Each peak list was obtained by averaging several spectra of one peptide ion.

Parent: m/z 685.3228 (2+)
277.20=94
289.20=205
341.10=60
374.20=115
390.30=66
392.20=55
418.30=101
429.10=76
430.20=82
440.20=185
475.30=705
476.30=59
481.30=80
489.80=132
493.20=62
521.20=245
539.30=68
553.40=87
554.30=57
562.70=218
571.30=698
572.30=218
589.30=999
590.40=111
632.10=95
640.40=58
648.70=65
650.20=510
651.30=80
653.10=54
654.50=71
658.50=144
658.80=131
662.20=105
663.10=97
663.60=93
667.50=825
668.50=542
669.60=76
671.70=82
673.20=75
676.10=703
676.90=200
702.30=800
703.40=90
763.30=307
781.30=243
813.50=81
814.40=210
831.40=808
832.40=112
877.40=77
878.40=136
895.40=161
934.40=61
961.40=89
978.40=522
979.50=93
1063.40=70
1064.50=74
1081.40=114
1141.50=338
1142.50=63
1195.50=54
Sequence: EVYFELNGENR
Estimated confidence: 0.99
Elemental formula: C60H88N16O21 | Calculated monoisotopic mass: 1368.6310 Da | Cleavages seen: 9 of 10
Peak identities: y5 589.30, y7 831.40, y6 702.30, y4 475.30, p-18(2+) 676.10, y9(2+) 571.30, y8 978.40, b5-18 650.20, y9 1141.50, b6-18 763.30, b4-18 521.20, b6 781.30, y7-17 814.40, y2 289.20, b7 895.40, b7-17 878.40, y8(2+) 489.80, b3-18 374.20, b9 1081.40, y7 isotope 832.40, y5 isotope 590.40, y3 418.30, y8 isotope 979.50, y6 isotope 703.40, y8-17 961.40, b5-18 isotope 651.30, b7-18 877.40, b9-17 1064.50, b9-18 1063.40, b4 539.30, y9 isotope 1142.50, b8-18 934.40, y4 isotope 476.30, b3 392.20, b10 1195.50

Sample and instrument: Origin (species): Schizosaccharomyces pombe. Fragmentation = CID. Fragment tolerance: 0.5 m/z.